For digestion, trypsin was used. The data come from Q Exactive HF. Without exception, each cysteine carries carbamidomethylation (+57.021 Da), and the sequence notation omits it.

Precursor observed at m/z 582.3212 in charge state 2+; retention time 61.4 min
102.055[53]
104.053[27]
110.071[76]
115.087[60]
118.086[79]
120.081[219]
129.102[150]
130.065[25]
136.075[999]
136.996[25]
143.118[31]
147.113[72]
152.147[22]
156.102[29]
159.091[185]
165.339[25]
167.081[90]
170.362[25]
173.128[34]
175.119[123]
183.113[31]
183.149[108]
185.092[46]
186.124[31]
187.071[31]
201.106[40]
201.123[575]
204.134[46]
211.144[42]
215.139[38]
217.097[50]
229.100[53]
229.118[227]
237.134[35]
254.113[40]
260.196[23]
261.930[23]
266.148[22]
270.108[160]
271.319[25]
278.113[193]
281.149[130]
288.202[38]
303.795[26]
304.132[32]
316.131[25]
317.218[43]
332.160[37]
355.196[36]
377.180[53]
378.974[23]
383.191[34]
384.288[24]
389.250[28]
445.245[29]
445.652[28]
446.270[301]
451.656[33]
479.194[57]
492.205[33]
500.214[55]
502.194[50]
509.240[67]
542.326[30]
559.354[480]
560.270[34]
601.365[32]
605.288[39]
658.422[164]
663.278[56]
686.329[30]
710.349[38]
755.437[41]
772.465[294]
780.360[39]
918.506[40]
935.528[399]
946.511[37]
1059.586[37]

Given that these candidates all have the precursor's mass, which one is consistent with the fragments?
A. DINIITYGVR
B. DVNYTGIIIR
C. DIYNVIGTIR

Answer: C
Matches among the b and y ions: 3 for A, 3 for B and 10 for C.

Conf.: 90%
What each peak is: 136.075 -> immonium Y, 201.123 -> a2, 559.354 -> y5, 935.528 -> y8, 446.270 -> y4, 772.465 -> y7, 229.118 -> b2, 278.113 -> internal YN, 658.422 -> y6, 175.119 -> y1, 377.180 -> internal YNV, 755.437 -> y7-NH3, 918.506 -> y8-NH3, 605.288 -> b5, 215.139 -> internal TI, 288.202 -> y2, 542.326 -> y5-NH3, 389.250 -> y3